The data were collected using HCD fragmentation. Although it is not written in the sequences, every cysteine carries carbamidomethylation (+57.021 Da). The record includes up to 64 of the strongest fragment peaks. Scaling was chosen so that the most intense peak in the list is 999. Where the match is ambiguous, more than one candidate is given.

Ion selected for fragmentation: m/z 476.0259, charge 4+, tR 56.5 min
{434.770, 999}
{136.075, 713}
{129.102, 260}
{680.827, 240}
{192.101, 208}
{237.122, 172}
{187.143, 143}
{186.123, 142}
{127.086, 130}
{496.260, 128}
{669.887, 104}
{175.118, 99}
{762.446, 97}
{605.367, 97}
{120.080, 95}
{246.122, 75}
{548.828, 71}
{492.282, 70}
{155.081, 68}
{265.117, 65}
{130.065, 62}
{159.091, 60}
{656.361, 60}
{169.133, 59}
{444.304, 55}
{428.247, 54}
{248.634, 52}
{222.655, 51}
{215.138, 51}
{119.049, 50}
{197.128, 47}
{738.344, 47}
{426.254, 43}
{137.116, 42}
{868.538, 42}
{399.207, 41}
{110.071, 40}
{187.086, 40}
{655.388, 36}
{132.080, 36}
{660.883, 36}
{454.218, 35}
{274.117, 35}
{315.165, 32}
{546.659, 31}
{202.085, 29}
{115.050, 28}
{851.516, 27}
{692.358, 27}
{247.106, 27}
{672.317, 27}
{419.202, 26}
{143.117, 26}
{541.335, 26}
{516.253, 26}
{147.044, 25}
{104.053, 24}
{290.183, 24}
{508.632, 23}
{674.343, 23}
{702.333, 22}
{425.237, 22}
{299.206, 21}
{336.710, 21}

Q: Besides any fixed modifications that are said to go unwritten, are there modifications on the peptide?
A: Modifications to report: none.

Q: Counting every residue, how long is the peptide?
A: It has 16 residues.

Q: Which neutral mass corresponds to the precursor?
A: 1900.074 Da, found by subtracting 1.00728 from the m/z and multiplying the difference by 4.

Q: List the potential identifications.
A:
1. YTIGKEIIDPVLDRIR	near certain, 99%

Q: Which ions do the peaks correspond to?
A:
* 175.118 = y1+
* 444.304 = y3+
* 222.655 = y3++
* 336.710 = y5++
* 868.538 = y7+
* 434.770 = y7++
* 290.183 = y7+++
* 492.282 = y8++
* 548.828 = y9++
* 605.367 = y10++
* 669.887 = y11++
* 762.446 = y13++
* 508.632 = y13+++
* 265.117 = b2+
* 692.358 = b6+
* 655.388 = y5-NH3+
* 426.254 = y7-NH3++
* 660.883 = y11-H2O++
* 247.106 = b2-H2O+
* 674.343 = b6-H2O+
* 237.122 = a2+
* 169.133 = internal-PV-CO
* 186.123 = internal-GK
* 187.143 = internal-TI-CO
* 197.128 = internal-PV
* 215.138 = internal-TI
* 299.206 = internal-IGK
* 315.165 = internal-GKE
* 425.237 = internal-IDPV
* 428.247 = internal-IGKE
* 136.075 = immonium Y